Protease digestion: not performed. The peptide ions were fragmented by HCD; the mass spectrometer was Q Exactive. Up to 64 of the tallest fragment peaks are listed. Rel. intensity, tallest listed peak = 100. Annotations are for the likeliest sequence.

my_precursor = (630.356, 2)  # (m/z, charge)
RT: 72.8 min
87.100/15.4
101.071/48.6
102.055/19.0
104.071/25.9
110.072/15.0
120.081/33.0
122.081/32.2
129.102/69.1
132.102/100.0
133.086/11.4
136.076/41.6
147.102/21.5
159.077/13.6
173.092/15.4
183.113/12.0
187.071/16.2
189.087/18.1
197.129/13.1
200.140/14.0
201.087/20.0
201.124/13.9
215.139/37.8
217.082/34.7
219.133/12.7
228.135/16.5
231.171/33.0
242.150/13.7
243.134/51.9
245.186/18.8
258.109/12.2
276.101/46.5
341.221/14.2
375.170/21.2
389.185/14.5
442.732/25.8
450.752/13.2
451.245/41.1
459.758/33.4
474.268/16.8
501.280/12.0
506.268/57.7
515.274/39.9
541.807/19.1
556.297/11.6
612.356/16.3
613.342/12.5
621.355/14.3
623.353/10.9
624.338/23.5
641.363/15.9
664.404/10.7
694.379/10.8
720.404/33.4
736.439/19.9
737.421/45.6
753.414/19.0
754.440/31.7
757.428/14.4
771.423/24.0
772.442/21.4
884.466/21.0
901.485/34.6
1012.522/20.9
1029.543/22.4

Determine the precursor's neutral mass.
1258.697 Da. Working: subtract the proton mass 1.00728 from the m/z, then multiply by 2.

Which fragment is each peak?
y1 +L	132.102
y2 +V	231.171
y4 +M(+15.99)Q	506.268
b2 +QE	258.109
b6	641.363
b7 +I	754.440
b8 +M(+15.99)	901.485
b8++	451.245
b9 +Q	1029.543
b9++	515.274
y3-H2O	341.221
b6-H2O	623.353
b6-NH3	624.338
b7-H2O	736.439
b7-NH3	737.421
b8-NH3++	442.732
b9-NH3	1012.522
b10-NH3++	556.297
a1	101.071
parent-H2O++	621.355
internal M(+15.99)QV	375.170
internal IM(+15.99)Q	389.185
Imm-E	102.055

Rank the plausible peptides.
QEKAALIM(+15.99)QVL
Match probability: 99%

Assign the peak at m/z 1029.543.
m/z 1029.543: b9, the first 9 residues (QEKAALIMQ), charge 1+.

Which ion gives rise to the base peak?
The ion observed at m/z 132.102 is y1. It represents the last residue (L), charge 1+.

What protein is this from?
Cleavage stimulation factor subunit 2 tau variant (CSTF2T, Q9H0L4), residues 574 to 584.

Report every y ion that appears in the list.
y1, y2 and y4.